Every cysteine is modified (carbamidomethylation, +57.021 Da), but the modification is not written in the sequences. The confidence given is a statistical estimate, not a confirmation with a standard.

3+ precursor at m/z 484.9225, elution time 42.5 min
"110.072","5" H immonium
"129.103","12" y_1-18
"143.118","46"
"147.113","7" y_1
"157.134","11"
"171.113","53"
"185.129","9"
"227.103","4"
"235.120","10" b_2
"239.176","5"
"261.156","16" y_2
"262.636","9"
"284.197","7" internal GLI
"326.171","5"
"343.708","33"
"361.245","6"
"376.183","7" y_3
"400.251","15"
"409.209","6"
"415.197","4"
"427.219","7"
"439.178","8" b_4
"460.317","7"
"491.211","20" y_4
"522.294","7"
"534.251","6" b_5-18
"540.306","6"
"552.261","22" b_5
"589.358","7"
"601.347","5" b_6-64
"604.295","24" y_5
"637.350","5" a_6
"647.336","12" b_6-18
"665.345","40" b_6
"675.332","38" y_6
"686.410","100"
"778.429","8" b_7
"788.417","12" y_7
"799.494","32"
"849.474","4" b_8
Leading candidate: HPM(ox)GLIIALDDNK, firm
Elemental formula: C63H105N17O20S
Calculated monoisotopic mass: 1451.7443 Da
Bonds covered: 10 of 12
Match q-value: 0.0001
Protein: Sucrase-isomaltase, intestinal (si, A0AC58HWA7)
Protein positions: 799-811
Protein's organism: Danio rerio
Residues whose order the peaks leave open: H1-P2, M3-G4

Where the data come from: The sample is from Danio rerio. Sample details: material: gastrointestinal tract. Peptides were generated by digestion with trypsin. The instrument in this experiment was Q Exactive HF; ions were fragmented by HCD.